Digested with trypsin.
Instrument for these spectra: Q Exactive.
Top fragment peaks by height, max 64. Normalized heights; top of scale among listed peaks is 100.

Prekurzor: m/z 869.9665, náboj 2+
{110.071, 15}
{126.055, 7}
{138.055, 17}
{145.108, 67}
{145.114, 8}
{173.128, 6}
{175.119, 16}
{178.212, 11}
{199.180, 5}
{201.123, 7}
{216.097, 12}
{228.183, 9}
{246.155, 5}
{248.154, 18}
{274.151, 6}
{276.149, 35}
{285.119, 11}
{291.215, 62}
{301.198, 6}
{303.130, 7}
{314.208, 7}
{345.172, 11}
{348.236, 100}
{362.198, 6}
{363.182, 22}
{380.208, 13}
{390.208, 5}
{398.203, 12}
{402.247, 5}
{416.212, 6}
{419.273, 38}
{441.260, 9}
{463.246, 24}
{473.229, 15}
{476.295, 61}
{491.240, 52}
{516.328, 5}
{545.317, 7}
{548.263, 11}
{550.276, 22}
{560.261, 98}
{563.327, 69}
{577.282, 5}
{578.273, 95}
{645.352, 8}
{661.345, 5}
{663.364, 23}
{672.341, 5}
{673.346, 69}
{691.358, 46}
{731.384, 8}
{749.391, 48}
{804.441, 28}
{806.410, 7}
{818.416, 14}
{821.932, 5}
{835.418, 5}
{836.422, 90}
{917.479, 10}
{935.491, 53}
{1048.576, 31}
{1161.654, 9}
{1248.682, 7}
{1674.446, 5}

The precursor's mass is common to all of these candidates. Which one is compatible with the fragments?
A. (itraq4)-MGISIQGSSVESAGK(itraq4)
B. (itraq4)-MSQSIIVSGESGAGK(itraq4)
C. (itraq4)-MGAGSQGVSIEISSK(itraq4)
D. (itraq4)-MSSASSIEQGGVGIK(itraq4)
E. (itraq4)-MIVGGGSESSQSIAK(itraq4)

(itraq4)-MSQSIIVSGESGAGK(itraq4), candidate B. Matching the b and y ions to the spectrum gives 4 for A, 17 for B, 3 for C, 4 for D and 3 for E.

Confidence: very strong, 99%
Annotation: 348.24: y(2); 560.26: b(4)-H2O; 578.27: b(4); 836.42: y(8); 673.35: b(5)-H2O; 563.33: y(5); 145.11: tag ion; 291.22: y(1); 476.30: y(4); 935.49: y(9); 491.24: b(3); 749.39: y(7); 691.36: b(5); 419.27: y(3); 276.15: b(1); 1048.58: y(10); 804.44: b(6); 463.25: a(3); 663.36: a(5); 363.18: b(2); 550.28: a(4); 248.15: a(1); 473.23: b(3)-H2O; 818.42: y(8)-H2O; 216.10: internal SQ; 285.12: internal SQS-H2O; 345.17: b(2)-H2O; 917.48: y(9)-H2O; 1161.65: y(11); 731.38: y(7)-H2O; 201.12: internal SI; 1248.68: y(12); 303.13: internal SQS; 545.32: y(5)-H2O; 314.21: internal SII; 173.13: internal SI-CO; 416.21: internal SQSI; 402.25: y(3)-NH3